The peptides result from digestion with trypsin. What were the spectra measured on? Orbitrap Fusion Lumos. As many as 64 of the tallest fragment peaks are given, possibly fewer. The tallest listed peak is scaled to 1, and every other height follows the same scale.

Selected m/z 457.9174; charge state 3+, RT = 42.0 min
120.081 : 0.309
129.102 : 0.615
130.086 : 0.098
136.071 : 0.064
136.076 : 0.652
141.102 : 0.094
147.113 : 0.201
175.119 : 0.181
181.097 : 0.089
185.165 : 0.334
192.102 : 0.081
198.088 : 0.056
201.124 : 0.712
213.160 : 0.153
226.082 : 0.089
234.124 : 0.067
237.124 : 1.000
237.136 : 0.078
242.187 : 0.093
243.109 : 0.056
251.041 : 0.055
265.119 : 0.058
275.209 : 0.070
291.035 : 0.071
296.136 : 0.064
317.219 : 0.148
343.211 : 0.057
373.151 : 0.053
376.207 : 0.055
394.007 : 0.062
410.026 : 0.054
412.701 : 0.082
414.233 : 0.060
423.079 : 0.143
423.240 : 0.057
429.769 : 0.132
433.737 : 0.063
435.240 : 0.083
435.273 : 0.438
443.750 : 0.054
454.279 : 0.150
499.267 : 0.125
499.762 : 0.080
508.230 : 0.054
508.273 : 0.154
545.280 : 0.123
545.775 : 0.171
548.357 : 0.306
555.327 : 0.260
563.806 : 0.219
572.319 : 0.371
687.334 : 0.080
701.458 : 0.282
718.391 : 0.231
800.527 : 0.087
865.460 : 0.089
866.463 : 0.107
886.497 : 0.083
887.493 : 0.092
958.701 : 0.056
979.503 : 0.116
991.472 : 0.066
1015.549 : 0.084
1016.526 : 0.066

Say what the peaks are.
{"175.12": "y(1) +R", "435.27": "y(3) +FL", "548.36": "y(4) +I", "343.21": "y(5)^2 +H", "886.50": "y(7) +SN", "443.75": "y(7)^2", "1015.55": "y(8) +E", "508.27": "y(8)^2", "572.32": "y(9)^2 +K", "687.33": "b(6)", "412.70": "b(7)^2 +H", "435.24": "y(7)-NH3^2", "499.27": "y(8)-H2O^2", "499.76": "y(8)-NH3^2", "563.81": "y(9)-NH3^2", "201.12": "a(2)", "120.08": "F immonium", "887.49": "y(7)+i"}

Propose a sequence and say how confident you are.
DIKESNHIFLR - 99%
Likely also present: TYQNFYTHGLK, charge 3, m/z 457.89; its peaks: y(1) 147.11, b(2) 265.12, y(3) 317.22, y(4) 454.28, y(5) 555.33, y(6) 718.39, y(7) 865.46, y(8) 979.50